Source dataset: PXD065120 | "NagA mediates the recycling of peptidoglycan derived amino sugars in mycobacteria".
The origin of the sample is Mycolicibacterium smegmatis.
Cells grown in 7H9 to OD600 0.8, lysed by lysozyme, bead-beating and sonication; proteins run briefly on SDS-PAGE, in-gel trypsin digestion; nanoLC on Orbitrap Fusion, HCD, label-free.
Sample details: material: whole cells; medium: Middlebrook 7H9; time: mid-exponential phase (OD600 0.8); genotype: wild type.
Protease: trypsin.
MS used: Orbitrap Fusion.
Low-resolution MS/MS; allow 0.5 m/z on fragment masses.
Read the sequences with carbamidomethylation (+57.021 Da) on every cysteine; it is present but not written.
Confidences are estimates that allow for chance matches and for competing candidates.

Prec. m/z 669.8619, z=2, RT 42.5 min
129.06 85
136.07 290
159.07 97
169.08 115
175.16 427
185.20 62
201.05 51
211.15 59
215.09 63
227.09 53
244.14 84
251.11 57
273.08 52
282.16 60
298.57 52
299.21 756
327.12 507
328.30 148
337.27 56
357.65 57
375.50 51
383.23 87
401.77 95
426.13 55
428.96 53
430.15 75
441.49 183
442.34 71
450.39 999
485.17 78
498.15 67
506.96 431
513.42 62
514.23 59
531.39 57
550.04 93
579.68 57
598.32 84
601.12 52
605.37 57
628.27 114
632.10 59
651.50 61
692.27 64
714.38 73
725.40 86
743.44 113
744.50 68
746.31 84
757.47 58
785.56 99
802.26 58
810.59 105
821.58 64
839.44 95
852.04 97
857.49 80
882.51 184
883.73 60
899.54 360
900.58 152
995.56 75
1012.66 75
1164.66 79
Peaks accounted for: 450.39 [y8++]; 299.21 [a2]; 327.12 [b2]; 506.96 [y9++]; 175.16 [y1]; 899.54 [y8]; 882.51 [y8-NH3]; 441.49 [y8-H2O++]; 900.58 [y8 isotope]; 785.56 [y7-NH3]; 401.77 [y7++]; 1164.66 [b10]; 995.56 [y9-NH3]; 1012.66 [y9]; 714.38 [y6-NH3]; 513.42 [y4-H2O]; 531.39 [y4]
Matches: {"YYLPAAESLRR": "confident"}
Theoretical neutral mass: 1337.7092 Da; Error: +0.0 ppm; Bond coverage: 5 of 10; Source protein: glycogen phosphorylase (MSMEG_4915, A0R1Y2); Residues: 717-727; Precursor neutral mass: 1337.709 Da; Order taken from the database: A5-E7, S8-R10